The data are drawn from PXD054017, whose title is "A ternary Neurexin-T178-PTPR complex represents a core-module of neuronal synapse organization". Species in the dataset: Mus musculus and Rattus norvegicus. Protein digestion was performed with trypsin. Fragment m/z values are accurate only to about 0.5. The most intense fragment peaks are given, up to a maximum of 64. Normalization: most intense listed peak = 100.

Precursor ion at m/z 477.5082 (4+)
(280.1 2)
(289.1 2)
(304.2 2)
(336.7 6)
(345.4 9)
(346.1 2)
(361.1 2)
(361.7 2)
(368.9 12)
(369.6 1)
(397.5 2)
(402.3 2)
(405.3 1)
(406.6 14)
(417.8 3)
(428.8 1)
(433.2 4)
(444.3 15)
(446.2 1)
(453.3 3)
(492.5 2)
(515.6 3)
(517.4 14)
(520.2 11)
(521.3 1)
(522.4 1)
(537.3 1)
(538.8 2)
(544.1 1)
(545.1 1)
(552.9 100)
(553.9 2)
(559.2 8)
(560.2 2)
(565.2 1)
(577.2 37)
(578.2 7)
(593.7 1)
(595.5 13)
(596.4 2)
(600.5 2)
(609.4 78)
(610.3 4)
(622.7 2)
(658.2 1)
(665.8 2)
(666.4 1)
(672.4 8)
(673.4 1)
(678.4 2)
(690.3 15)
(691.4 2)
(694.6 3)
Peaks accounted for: 304.2 -> y2 +ER | 433.2 -> y3 +E | 520.2 -> y4 +S | 577.2 -> y5 +G | 690.3 -> y6 +L | 402.3 -> y7^2+ +L | 417.8 -> b7^2+ | 453.3 -> b8^2+ +A | 517.4 -> b9^2+ +Q | 552.9 -> b10^2+ +A | 368.9 -> b10^3+ | 609.4 -> b11^2+ +L | 406.6 -> b11^3+ | 559.2 -> y5-H2O | 672.4 -> y6-H2O | 444.3 -> b8-H2O^2+ or b12^3+ | 521.3 -> y4 13C | 560.2 -> y5-H2O 13C | 578.2 -> y5 13C | 673.4 -> y6-H2O 13C | 691.4 -> y6 13C
First choice: RHDIAQIAQALLGSEER, near certain, 99%
Elemental formula: C80H135N27O27 | Precursor error: +0.8 ppm | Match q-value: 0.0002 | Observed mass: 1906.004 Da